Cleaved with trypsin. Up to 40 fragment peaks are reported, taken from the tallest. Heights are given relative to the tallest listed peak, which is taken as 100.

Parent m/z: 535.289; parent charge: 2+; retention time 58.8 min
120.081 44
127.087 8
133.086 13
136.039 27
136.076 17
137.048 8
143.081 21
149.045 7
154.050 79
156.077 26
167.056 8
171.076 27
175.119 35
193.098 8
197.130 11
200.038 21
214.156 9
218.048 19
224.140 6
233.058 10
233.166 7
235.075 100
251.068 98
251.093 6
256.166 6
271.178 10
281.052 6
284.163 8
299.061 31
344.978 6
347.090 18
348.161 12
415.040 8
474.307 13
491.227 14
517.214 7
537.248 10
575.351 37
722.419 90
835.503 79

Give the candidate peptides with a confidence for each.
1. SM(ox)IFTSVLR	99%

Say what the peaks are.
120.081 (F immonium); 171.076 (b2-64); 175.119 (y1); 235.075 (b2); 271.178 (y2-17); 284.163 (b3-64); 348.161 (b3); 474.307 (y4); 575.351 (y5); 722.419 (y6); 835.503 (y7)